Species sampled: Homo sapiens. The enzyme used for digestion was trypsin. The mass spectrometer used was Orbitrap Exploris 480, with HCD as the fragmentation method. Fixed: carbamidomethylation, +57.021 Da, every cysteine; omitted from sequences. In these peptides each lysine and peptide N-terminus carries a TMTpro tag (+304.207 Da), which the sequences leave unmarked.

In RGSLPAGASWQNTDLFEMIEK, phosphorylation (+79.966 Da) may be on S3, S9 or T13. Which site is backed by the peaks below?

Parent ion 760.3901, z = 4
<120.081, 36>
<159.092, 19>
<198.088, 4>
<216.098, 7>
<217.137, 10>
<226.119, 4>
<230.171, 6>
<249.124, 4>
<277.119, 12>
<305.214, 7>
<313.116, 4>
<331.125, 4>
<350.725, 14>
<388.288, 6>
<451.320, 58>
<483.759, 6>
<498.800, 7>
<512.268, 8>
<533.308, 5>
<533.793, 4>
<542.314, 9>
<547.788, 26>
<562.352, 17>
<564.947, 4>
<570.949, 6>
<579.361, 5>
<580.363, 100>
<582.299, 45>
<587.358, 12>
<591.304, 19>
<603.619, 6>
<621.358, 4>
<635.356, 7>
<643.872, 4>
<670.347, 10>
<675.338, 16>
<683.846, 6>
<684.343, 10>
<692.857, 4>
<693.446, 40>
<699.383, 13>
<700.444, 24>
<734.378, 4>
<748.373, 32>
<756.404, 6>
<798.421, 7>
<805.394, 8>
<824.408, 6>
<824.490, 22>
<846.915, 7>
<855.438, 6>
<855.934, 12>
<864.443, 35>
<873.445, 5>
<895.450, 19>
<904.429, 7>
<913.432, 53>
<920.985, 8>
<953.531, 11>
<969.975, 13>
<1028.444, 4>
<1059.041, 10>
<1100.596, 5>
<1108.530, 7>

Site: S3. Peptide: RGS[Phospho]LPAGASWQNTDLFEMIEK. b_7 2+ at 512.268, b_8 2+ at 547.788 and b_4 at 798.421 can be matched with the modification on S3, but not with it on S9. Modification at S3 explains b_8 2+ at 547.788, b_9 2+ at 591.304 and b_11 2+ at 748.373; modification at T13 does not.

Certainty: 99%
Peak annotations:
  120.081 immonium F
  159.092 immonium W
  198.088 internal NT-H2O
  216.098 internal NT
  226.119 internal PAG
  249.124 internal FE-CO
  277.119 internal FE
  305.214 intact tag
  313.116 internal NTD-H2O
  331.125 internal NTD
  350.725 b_4-H3PO4 2+
  451.320 y_1
  483.759 b_6 2+
  498.800 b_8-H3PO4 2+
  512.268 b_7 2+
  542.314 b_9-H3PO4 2+
  547.788 b_8 2+
  562.352 y_2-H2O
  580.363 y_2
  582.299 b_9-H2O 2+
  587.358 b_3-H3PO4
  591.304 b_9 2+
  635.356 b_10-H3PO4 2+
  675.338 b_10-H2O 2+
  684.343 b_10 2+
  693.446 y_3
  699.383 b_11-H3PO4 2+
  700.444 b_4-H3PO4
  748.373 b_11 2+
  756.404 b_12-H3PO4 2+
  798.421 b_4
  805.394 b_12 2+
  824.490 y_4
  846.915 b_13-H2O 2+
  864.443 b_14-H3PO4 2+
  904.429 b_14-H2O 2+
  913.432 b_14 2+
  920.985 b_15-H3PO4 2+
  953.531 y_5
  969.975 b_15 2+
  1059.041 b_17-H3PO4 2+
  1100.596 y_6